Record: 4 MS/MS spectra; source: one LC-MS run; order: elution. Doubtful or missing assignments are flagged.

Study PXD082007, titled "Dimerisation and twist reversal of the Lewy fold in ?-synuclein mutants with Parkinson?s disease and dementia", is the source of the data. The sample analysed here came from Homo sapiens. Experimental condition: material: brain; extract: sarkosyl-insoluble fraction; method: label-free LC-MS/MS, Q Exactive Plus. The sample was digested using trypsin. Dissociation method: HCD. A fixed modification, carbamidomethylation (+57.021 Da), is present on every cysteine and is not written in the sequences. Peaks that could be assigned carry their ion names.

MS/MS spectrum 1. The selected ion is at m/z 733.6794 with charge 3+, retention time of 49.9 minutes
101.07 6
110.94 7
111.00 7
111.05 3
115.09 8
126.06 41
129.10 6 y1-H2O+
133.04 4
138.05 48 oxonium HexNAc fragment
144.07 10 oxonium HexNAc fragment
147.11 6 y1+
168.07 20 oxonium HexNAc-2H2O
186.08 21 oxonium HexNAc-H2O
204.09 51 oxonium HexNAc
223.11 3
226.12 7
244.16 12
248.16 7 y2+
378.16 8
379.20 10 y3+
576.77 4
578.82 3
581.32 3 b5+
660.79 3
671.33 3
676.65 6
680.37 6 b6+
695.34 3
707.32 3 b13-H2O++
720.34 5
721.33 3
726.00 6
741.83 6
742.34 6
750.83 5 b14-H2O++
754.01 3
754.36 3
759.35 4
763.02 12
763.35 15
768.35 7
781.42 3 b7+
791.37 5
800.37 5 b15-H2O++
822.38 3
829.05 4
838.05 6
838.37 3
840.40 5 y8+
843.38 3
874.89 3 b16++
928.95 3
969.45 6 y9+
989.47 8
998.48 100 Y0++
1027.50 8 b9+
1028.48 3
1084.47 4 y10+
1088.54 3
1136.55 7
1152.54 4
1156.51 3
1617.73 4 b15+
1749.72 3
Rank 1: SHRTVVTMDESTSSVMTK + O-linked sugar of composition HexNAc1 (+203.079 Da) (site open) (confidence 90%)

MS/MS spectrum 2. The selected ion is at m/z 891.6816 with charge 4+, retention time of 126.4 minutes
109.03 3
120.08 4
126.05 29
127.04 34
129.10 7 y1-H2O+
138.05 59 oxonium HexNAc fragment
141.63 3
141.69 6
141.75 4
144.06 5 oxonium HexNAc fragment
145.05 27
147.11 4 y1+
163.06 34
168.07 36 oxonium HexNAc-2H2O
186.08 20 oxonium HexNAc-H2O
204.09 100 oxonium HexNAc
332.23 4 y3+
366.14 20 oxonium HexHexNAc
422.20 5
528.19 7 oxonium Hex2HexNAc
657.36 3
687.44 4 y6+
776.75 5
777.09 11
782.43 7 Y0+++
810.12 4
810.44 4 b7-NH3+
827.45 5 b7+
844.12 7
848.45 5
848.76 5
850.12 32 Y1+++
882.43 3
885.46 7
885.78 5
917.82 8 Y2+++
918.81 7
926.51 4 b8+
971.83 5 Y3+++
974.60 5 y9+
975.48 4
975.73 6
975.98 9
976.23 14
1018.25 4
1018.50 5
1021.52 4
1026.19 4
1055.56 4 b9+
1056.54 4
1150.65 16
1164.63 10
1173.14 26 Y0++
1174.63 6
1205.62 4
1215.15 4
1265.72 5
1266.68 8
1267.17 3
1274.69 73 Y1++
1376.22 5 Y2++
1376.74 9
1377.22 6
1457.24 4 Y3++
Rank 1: GTVRLWNVETN[+1216.4229]TSTVLIEGKK selected as M+2 (confidence 90%)

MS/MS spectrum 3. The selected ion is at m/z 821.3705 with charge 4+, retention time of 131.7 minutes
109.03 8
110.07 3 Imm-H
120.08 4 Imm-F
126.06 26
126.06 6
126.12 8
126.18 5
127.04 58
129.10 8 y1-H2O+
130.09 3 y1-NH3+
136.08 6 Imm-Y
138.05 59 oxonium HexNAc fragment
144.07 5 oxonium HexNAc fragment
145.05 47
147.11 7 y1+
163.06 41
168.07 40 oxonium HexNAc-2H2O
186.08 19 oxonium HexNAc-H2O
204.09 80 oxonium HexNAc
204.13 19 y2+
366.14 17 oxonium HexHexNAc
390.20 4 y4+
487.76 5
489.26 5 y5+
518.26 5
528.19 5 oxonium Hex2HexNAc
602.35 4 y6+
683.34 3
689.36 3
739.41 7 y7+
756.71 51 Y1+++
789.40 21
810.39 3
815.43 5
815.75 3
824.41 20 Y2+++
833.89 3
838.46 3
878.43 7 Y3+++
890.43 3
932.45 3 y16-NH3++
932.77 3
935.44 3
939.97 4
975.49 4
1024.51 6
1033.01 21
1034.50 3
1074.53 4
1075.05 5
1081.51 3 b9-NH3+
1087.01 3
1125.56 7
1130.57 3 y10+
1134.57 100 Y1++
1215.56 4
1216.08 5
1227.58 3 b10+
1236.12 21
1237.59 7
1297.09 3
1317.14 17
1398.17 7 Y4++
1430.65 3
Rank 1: LARTMN[+1216.4229]FTYEVHLVADGK selected as M+1 (confidence 90%)

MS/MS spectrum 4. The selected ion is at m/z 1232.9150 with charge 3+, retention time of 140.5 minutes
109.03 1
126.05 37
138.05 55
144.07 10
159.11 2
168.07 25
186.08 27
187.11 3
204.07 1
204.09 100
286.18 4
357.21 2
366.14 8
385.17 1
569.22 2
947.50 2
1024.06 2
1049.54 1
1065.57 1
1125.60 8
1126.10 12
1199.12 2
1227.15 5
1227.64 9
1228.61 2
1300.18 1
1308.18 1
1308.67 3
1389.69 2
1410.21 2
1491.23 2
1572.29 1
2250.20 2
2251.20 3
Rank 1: not identified